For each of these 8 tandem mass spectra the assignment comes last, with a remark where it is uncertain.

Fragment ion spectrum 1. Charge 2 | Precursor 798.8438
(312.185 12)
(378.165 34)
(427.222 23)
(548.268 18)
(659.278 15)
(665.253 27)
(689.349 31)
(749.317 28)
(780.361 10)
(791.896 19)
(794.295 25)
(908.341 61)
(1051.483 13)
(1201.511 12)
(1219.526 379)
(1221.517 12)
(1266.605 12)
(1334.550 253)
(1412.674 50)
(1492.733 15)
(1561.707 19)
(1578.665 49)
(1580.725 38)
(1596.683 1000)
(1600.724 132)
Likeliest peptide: VYDPK(+86.04)NEEDDMR
How sure: 90%
PTMs: hydroxyisobutyrylation on K5
Formula: C66H101N17O27S
Theoretical neutral mass: 1595.6774 Da
Species: Mus musculus
Order not shown by the fragments: P4-K5, E8-R12
What each peak is:
378.165,b3
665.253,y5
689.349,b5
749.317,y11++
794.295,y6
908.341,y7
1201.511,y9-H2O
1219.526,y9
1334.550,y10
1596.683,p

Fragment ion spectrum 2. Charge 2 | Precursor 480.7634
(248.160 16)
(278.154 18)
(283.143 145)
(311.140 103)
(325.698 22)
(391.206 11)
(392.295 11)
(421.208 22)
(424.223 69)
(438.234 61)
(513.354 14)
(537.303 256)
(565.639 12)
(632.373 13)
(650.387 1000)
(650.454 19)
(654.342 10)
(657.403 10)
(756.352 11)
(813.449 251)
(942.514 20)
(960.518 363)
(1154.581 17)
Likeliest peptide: FYIVW(+3.99)TK
How sure: 90%
PTMs: oxidation to kynurenine on W5
Formula: C49H69N9O11
Theoretical neutral mass: 959.5117 Da
Order not shown by the fragments: T6-K7
What each peak is:
248.160,y2
283.143,a2
311.140,b2
325.698,y5++
421.208,y3-NH3
424.223,b3
438.234,y3
537.303,y4
632.373,y5-H2O
650.387,y5
813.449,y6
960.518,p

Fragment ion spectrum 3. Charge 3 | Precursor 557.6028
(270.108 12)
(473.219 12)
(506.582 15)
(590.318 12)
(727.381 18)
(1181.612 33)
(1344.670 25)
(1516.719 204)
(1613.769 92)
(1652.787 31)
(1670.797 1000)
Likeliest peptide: GPN(+0.98)GYGFHLHGEK(+72.02)GK
How sure: 40%
What each peak is:
270.108,b3
590.318,y5
727.381,y6
1181.612,y10
1344.670,y11
1516.719,y13
1613.769,y14
1670.797,p

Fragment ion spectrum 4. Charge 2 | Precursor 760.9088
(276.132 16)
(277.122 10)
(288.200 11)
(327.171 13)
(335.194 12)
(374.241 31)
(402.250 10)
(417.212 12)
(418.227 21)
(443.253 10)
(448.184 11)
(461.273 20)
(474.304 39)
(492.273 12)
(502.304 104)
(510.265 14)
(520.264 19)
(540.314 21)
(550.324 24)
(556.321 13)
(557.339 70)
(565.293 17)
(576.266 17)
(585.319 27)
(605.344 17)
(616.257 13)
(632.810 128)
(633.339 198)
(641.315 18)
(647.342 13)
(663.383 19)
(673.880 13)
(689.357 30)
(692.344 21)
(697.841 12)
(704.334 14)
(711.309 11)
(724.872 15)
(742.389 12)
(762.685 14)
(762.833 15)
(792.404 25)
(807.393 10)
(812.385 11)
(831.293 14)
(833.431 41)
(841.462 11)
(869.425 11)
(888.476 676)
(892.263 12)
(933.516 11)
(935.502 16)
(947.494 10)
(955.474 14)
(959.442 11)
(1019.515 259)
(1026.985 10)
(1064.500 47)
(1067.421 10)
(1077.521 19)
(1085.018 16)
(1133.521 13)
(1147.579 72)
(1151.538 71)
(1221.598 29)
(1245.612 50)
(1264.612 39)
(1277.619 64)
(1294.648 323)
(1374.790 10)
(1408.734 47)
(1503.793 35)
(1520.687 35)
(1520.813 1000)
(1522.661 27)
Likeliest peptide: LIFQMPQNK(+86.04)STK
How sure: 35%
Other contenders: LIFQMPQNKSTK(+86.04) (5%)
Same sequence; the site is what is uncertain.
What each peak is, assuming the first:
276.132,int(FQ)
335.194,y3
374.241,b3
474.304,a4
502.304,b4
510.265,y8++
565.293,y9-H2O++
633.339,b5
888.476,y7
955.474,b8-NH3
1019.515,y8
1147.579,y9
1277.619,y10-NH3
1294.648,y10
1520.813,p

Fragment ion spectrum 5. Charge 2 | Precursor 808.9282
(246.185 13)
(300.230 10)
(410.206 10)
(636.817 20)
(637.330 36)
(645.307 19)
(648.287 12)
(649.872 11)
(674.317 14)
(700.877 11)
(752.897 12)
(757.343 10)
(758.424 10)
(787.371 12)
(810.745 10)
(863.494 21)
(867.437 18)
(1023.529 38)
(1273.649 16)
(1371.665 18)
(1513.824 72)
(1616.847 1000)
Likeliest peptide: LK(+86.04)EHC(+57.02)IVNYQVK
How sure: 40%
What each peak is:
246.185,y2
300.230,a2
645.307,y10++
863.494,y7
867.437,b6
1023.529,y8
1371.665,b10
1616.847,p

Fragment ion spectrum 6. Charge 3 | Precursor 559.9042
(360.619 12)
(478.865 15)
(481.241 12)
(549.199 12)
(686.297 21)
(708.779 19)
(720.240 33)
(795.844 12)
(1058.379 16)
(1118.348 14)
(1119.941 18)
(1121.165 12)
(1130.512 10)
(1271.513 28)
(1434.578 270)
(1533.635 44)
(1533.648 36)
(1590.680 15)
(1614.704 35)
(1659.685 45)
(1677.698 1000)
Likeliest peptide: SGVYK(+86.04)HEAGDMM(+15.99)GGH
How sure: 20%
Other contenders: SGVYK(+86.04)HEAGDM(+15.99)MGGH (20%)
Same sequence; the site is what is uncertain.
What each peak is, assuming the first:
360.619,y7++
478.865,y12+++
481.241,int(K(+86.04)HE)
708.779,y12-H2O++
720.240,y7
795.844,y14++
1130.512,b10
1271.513,y11
1434.578,y12
1533.648,y13
1590.680,y14
1677.698,p

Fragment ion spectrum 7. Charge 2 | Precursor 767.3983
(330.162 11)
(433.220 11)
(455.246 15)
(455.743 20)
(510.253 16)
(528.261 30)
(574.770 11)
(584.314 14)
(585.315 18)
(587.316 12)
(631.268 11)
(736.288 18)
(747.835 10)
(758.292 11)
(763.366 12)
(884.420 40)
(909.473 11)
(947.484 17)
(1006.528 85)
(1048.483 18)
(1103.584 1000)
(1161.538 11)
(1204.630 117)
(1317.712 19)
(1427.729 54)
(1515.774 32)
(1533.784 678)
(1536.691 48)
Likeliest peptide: SEITPPPPQPK(+72.02)DR
How sure: 70%
What each peak is:
330.162,b3
455.246,y7++
510.253,b5-H2O
528.261,b5
587.316,y4
909.473,y7
947.484,b9
1006.528,y8
1103.584,y9
1204.630,y10
1317.712,y11
1533.784,p

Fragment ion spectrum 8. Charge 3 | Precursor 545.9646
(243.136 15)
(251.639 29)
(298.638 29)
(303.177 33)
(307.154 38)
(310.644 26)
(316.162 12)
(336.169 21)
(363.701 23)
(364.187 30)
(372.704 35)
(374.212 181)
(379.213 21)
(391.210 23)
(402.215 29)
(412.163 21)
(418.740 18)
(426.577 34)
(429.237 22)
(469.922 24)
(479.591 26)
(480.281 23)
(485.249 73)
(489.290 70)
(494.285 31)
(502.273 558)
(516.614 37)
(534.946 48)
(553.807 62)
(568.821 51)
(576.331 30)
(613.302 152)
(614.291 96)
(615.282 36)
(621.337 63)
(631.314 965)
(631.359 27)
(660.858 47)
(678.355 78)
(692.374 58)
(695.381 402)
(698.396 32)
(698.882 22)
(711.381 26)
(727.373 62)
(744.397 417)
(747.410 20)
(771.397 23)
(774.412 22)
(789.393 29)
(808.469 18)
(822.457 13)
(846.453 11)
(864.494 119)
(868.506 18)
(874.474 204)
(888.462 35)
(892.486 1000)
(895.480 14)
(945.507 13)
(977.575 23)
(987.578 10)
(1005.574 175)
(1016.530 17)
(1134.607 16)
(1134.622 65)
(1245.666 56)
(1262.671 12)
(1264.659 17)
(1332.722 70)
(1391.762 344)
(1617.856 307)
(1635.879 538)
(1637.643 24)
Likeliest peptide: AAVHLEGK(+86.04)IEQAQR
How sure: 90%
PTMs: hydroxyisobutyrylation on K8
Formula: C70H118N22O23
Theoretical neutral mass: 1634.8740 Da
Species: Mus musculus
Order not shown by the fragments: V3-H4, L5-E6, Q13-R14
What each peak is:
243.136,int(LE)
251.639,y4++
303.177,y2
307.154,y5-H2O++
316.162,y5++
363.701,y6-H2O++
364.187,y6-NH3++
372.704,y6++
374.212,y3
379.213,b4
485.249,y4-NH3
494.285,b9-H2O++
502.273,y4
613.302,y5-H2O
614.291,y5-NH3
621.337,b6
631.314,y5
678.355,b7
727.373,y6-NH3
744.397,y6
747.410,y12++
774.412,y13-NH3++
864.494,a8
874.474,b8-H2O
892.486,b8
977.575,a9
1005.574,b9
1134.622,b10
1245.666,b11-NH3
1262.671,b11
1635.879,p

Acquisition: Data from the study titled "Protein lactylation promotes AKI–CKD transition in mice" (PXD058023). Organism of origin: Mus musculus. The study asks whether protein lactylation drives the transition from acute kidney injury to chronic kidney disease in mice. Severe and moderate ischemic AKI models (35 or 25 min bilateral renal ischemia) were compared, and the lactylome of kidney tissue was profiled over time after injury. Proteins were cut into peptides with trypsin. The instrument used was timsTOF Pro. Note that fragments of known charge are reported as if singly charged.